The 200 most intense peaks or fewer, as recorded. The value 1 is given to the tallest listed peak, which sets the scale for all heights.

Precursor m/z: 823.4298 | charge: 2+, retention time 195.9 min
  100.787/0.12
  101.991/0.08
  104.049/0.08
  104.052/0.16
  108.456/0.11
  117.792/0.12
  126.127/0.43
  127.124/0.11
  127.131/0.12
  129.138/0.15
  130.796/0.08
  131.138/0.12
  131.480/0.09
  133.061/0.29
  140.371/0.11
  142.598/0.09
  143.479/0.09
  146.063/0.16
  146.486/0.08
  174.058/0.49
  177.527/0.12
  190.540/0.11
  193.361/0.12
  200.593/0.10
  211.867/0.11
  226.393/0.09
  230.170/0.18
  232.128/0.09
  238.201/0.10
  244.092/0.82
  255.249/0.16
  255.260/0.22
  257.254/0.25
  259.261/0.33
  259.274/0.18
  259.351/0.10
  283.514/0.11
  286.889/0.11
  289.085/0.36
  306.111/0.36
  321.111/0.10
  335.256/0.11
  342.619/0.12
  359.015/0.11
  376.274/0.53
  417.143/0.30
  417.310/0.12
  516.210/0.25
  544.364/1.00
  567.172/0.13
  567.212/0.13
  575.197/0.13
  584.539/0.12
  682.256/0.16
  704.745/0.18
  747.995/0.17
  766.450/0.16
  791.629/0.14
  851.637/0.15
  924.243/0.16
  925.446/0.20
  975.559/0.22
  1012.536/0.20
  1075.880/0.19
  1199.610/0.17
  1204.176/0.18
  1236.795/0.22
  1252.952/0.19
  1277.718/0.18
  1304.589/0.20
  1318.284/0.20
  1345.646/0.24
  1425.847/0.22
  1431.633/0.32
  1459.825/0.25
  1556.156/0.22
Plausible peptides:
* [Acetyl]-MDQVMQLVDPAK[TMT6plex]	0.98
Mods: acetylation on the N-terminus and a TMT 6/10/11-plex tag on K12 | Elemental formula: C68[13C]4H121N16[15N]O22S2 | Backbone bonds with an ion: 6 of 11 | Source protein: Protein transport protein SEC61 subunit gamma and related proteins (MGAL_10B067002, A0A8B6DXB6) | Protein positions: 1-12 | Species: Mytilus galloprovincialis | Precursor neutral mass: 1644.845 Da | Order not fixed by the main ion series: M5-D9, P10-A11
Annotated peaks: 544.364 = y3; 376.274 = y1; 174.058 = b1; 126.127 = reporter ion; 289.085 = b2; 417.143 = b3; 516.210 = b4; 230.170 = tag ion; 104.052 = Imm-M; 146.063 = a1; 129.138 = reporter ion; 131.138 = reporter ion; 127.131 = reporter ion; 127.124 = reporter ion

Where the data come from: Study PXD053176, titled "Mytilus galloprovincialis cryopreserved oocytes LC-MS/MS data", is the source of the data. The sample was prepared from Mytilus galloprovincialis. Protein extraction, acetone precipitation, TCEP reduction, iodoacetamide alkylation, trypsin digestion, TMT10plex labelling, multiplexing and pre-fractionation into 8 fractions; LC-ESI-MS/MS on an LTQ Orbitrap Elite. The sample: material: oocytes; multiplexed conditions: seawater control, DMSO 1.5 M, ethylene glycol 1.5 M, each cryoprotectant with flash freezing or monitored slow freezing; fraction: 4. Digestion: trypsin. These spectra were measured on LTQ Orbitrap Elite.